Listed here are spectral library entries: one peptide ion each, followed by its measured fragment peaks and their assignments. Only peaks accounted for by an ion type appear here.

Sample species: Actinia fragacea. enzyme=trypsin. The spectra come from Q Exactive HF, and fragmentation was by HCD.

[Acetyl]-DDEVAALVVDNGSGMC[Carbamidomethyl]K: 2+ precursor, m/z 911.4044
147.113 56 y1+
158.045 73 b1+
245.077 306 a2+
307.143 224 y2+
384.104 86 b3-H2O+
402.114 751 b3+
438.183 57 y3+
473.187 236 a4+
483.173 77 b4-H2O+
495.206 177 y4+
501.182 898 b4+
572.219 999 b5+
582.237 82 y5+
639.258 169 y6+
643.256 735 b6+
753.301 224 y7+
756.339 160 b7+
851.305 67 y8-NH3+
868.327 284 y8+
967.396 518 y9+
1066.464 433 y10+
1179.547 227 y11+
1250.586 188 y12+
1321.621 179 y13+
Confidence in the match: high, 98%

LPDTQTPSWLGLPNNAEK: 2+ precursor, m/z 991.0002
147.112 115 y1+
183.149 83 a2+
211.143 68 b2+
212.102 53 int(PN)
213.086 132 int(PD)
230.112 74 int(TQ)
276.154 53 y2+
296.123 77 int(PDT-H2O)
314.133 140 int(PDT)
326.144 80 int(PNN)
326.169 115 b3+
331.160 71 int(TQT)
347.190 93 y3+
397.180 85 int(PNNA)
427.217 97 b4+
442.191 141 int(PDTQ)
526.224 110 int(PNNAE)
537.264 56 b5-H2O+
543.237 105 int(PDTQT)
555.275 164 b5+
628.325 72 a6+
638.310 184 b6-H2O+
655.301 142 y6-NH3+
656.321 223 b6+
672.327 999 y6+
785.411 71 y7+
842.433 382 y8+
955.515 203 y9+
982.491 105 precursor-NH3++
1026.483 65 b9+
1141.594 80 y10+
1228.630 62 y11+
1308.652 56 y12-NH3+
1309.668 75 b12+
1325.679 740 y12+
1426.729 189 y13+
Confidence in the match: high, 99%

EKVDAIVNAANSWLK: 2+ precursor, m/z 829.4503
102.055 167 a1+
129.102 999 y1-H2O+
147.112 270 y1+
159.091 361 imm. W
240.133 843 b2-H2O+
258.143 348 b2+
260.196 193 y2+
286.138 159 int(VDA)
339.201 251 b3-H2O+
357.211 490 b3+
454.227 185 b4-H2O+
472.238 204 b4+
525.264 182 b5-H2O+
543.274 177 b5+
718.384 262 y6+
789.421 317 y7+
820.935 203 precursor-NH3++
903.462 573 y8+
1002.533 925 y9+
1115.613 344 y10+
1186.649 225 y11+
1187.652 245 y11+ isotope
1301.680 582 y12+
1400.748 386 y13+
Confidence in the match: high, 99%

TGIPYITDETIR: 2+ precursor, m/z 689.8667
136.076 69 imm. Y
159.077 135 b2+
175.119 110 y1+
233.129 577 int(PY-CO)
261.124 625 int(PY)
272.161 73 b3+
374.208 119 int(IPY)
389.252 57 y3+
518.294 203 y4+
545.282 29 y9-H2O++
554.288 466 y9++
633.320 141 y5+
734.367 646 y6+
847.451 739 y7+
1010.514 416 y8+
1107.567 999 y9+
Confidence in the match: high, 99%

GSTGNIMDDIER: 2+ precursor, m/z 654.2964
175.118 236 y1+
400.144 124 b5-NH3+
417.243 151 y3+
532.269 201 y4+
647.295 300 y5+
778.335 999 y6+
891.419 361 y7+
1005.460 158 y8+
1062.482 237 y9+
Confidence in the match: high, 99%

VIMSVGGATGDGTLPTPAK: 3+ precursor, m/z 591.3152
104.053 100 imm. M
129.102 120 y1-H2O+
147.113 234 y1+
159.113 130 int(SV-CO)
185.165 983 a2+
187.108 90 int(SV)
199.108 94 int(PT)
213.160 604 b2+
218.150 182 y2+
219.080 107 int(MS)
257.155 128 y5++
274.104 89 int(TGD)
315.203 999 y3+
413.222 121 b4-H2O+
416.250 135 y4+
495.292 262 y5-H2O+
513.303 885 y5+
626.386 239 y6+
784.456 211 y8+
899.481 101 y9+
938.492 82 y10-H2O+
956.504 204 y10+
1039.537 84 y11-H2O+
1057.548 85 y11+
1224.620 82 y14-H2O+
Confidence in the match: high, 99%